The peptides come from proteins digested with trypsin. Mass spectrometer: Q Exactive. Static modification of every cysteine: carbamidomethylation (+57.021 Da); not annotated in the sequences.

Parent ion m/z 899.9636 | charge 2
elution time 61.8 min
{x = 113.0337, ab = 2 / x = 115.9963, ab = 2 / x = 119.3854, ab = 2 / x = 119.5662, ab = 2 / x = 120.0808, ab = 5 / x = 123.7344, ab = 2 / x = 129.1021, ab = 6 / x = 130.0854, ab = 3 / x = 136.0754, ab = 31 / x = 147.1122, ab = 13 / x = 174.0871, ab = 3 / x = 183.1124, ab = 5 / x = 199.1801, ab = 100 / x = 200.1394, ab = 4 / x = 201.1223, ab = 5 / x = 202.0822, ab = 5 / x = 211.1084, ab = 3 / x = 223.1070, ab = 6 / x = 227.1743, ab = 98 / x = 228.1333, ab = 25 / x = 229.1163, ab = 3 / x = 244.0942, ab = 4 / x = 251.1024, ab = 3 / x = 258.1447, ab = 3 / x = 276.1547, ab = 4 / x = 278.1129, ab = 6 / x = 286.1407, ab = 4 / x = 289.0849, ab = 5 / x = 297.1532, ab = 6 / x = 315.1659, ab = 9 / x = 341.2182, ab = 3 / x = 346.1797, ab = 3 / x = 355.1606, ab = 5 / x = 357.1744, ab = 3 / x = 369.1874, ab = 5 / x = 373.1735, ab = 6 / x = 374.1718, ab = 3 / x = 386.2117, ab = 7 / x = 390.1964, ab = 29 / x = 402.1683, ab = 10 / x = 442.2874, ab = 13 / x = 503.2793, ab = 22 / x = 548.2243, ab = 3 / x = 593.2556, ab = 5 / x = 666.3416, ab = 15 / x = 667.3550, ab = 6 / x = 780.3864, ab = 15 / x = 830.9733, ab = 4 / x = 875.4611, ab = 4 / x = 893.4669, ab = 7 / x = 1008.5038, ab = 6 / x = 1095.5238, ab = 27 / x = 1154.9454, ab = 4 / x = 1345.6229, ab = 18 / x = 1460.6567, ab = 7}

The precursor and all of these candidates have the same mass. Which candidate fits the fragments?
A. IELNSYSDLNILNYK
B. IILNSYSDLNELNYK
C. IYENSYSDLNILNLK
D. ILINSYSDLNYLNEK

D

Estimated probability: 99%
Peaks accounted for: 129.1021: y1-H2O | 130.0854: y1-NH3 | 136.0754: immonium Y | 147.1122: y1 | 174.0871: internal-NS-CO | 199.1801: a2 | 200.1394: internal-IN-CO | 201.1223: internal-DL-CO | 202.0822: internal-NS | 223.1070: internal-SY-CO | 227.1743: b2 | 228.1333: internal-IN | 229.1163: internal-DL | 251.1024: internal-SY | 258.1447: y2-H2O | 276.1547: y2 | 278.1129: internal-NY | 297.1532: internal-INS-H2O | 315.1659: internal-INS | 341.2182: internal-LIN | 357.1744: internal-LNE | 373.1735: y3-NH3 | 390.1964: y3 | 503.2793: y4 | 666.3416: y5 | 780.3864: y6 | 875.4611: y7-H2O | 893.4669: y7 | 1008.5038: y8 | 1095.5238: y9 | 1345.6229: y11